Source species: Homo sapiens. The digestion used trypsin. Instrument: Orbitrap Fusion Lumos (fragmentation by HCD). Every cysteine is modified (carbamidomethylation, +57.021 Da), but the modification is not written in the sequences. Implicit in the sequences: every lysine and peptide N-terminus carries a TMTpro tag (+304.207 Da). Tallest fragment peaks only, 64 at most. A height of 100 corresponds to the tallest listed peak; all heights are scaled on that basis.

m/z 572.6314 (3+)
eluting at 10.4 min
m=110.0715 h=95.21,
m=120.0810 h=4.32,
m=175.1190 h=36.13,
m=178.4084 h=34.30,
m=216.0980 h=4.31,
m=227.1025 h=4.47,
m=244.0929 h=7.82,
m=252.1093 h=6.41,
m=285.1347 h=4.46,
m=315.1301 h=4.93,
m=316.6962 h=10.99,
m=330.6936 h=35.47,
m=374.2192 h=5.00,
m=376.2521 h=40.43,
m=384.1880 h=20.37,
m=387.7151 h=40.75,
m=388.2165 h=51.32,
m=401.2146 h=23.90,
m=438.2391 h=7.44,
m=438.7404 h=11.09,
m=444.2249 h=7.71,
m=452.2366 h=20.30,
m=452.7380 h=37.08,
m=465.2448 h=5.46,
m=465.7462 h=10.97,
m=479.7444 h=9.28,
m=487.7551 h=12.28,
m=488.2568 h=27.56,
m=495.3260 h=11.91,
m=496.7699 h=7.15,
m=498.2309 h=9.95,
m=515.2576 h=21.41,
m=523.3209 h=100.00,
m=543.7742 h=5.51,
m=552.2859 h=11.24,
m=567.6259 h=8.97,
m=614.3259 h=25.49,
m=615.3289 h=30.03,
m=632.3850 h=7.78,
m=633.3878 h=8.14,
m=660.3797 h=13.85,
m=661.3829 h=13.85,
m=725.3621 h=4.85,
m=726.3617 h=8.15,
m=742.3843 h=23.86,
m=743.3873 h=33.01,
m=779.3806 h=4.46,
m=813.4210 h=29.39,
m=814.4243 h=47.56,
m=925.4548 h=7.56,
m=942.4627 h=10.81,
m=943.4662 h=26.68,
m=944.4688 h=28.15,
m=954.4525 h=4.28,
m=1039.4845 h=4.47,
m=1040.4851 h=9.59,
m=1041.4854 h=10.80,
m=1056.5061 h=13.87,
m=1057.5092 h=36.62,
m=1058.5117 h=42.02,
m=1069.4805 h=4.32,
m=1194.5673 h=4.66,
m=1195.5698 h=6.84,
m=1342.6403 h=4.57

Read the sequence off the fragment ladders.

With m/z 572.6314 and charge 3+, the precursor has a neutral mass of 1714.872 Da.

y-ion ladder, read starting at the C-terminus, from H2O plus a proton (19.018):
y1 175.1190: +156.1012 = R
y3 401.2146: +226.0956 = possibly E + P (order not shown)
y4 515.2576: +114.0430 = N
y5 614.3259: +99.0683 = V
y6 742.3843: +128.0584 = Q
y7 813.4210: +71.0367 = A
y8 942.4627: +129.0417 = E
y9 1056.5061: +114.0434 = N
MH+ minus the last y ion: 659.37 = unidentified residues

Take a proton (1.007) as the start and read the b series from the N-terminus:
b1 376.2521: +375.2448 = A with the terminal +304.21
b2 523.3209: +147.0688 = F
b3 660.3797: +137.0588 = H

Putting the steps together: AFHNEAQVN<226.0956>R. This is not a full sequence.

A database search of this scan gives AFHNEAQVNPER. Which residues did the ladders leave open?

- PE: calculated 226.095, observed 226.0956
Calculated mass 1714.871 Da; observed 1714.872 Da.

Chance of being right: 99%
Fragment ions: Imm-H at 110.07; Imm-F at 120.08; y1 at 175.12; NE-28 internal at 216.10; PE internal at 227.10; NE internal at 244.09; HN internal at 252.11; FH internal at 285.13; NEA internal at 315.13; b3^2 at 330.69; b1 at 376.25; y3-17 at 384.19; b4^2 at 387.72; y3 at 401.21; b5^2 at 452.24; b6^2 at 487.76; a2 at 495.33; y4-17 at 498.23; y4 at 515.26; b2 at 523.32; y5 at 614.33; a3 at 632.39; b3 at 660.38; y6-17 at 725.36; y6 at 742.38; y7 at 813.42; y8 at 942.46; y9-17 at 1039.48; y9 at 1056.51